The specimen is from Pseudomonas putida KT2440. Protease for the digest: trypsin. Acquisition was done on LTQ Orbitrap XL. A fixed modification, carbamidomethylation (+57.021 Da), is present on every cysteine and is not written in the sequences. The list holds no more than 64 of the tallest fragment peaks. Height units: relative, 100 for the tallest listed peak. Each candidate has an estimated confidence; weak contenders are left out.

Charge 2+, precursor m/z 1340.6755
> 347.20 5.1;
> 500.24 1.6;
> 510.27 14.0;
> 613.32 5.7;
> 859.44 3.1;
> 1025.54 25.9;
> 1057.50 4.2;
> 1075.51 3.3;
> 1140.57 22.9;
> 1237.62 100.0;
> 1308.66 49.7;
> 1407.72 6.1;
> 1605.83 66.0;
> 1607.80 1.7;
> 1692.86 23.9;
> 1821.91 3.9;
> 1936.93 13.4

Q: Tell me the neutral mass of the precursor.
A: The neutral mass is 2679.336 Da, from (m/z − 1.00728) × 2.

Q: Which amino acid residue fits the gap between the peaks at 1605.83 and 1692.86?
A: It works out to 87.03, which fits serine (S) (residue mass 87.03).

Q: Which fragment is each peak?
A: 347.20 (y3), 510.27 (y4), 613.32 (b6-H2O), 859.44 (b8), 1025.54 (y9), 1057.50 (b10-H2O), 1075.51 (b10), 1140.57 (y10), 1237.62 (y11), 1308.66 (y12), 1407.72 (y13), 1605.83 (y15), 1692.86 (y16), 1821.91 (y17), 1936.93 (y18)

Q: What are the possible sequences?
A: ILSETSLDESPTVAPN(+0.98)GTMLIYATR - 90%

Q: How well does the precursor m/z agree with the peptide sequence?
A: Compared with the calculated m/z (1340.6729), the error amounts to +1.9 ppm.